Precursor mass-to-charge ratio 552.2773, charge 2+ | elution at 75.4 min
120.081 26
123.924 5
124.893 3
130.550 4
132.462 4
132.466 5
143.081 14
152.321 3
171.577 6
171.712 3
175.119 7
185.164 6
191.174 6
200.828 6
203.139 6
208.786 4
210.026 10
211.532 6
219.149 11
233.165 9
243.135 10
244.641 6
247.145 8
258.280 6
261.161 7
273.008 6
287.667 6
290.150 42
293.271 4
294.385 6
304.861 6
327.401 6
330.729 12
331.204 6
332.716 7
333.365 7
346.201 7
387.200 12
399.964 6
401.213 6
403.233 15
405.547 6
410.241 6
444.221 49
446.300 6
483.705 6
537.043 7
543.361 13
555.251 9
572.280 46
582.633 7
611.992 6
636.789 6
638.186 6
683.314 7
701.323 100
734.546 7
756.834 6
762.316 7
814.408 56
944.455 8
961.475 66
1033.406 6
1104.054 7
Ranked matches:
1) (carb)-VFLEQGPDR (very likely)
Formula: C48H74N14O16
Error: -0.6 ppm
Share of listed intensity explained: 62%
Bond coverage: 8 of 8
Source protein: 3-oxoacyl-[acyl-carrier-protein] synthase 2 (fabF, A0A916NV31)
Position in protein: 125-133
Order not fixed by the main ion series: none
Annotation:
y6	701.323
y8	961.475
b7	814.408
y4	444.221
y5	572.280
b2	290.150
imm(F)	120.081
b3	403.233
b1	143.081
y3	387.200
LE internal	243.135
y5-17	555.251
FL-28 internal	233.165
y8-17	944.455
y1	175.119
FL internal	261.161
y6-18	683.314

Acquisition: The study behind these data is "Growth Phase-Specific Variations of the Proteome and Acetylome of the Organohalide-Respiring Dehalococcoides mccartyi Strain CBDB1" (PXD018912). The sample was prepared from Dehalococcoides mccartyi CBDB1. The sample: strain: CBDB1; material: cells; medium: carbonate-buffered synthetic medium with acetate, hydrogen and 1,2,3-trichlorobenzene. The peptides come from proteins digested with trypsin.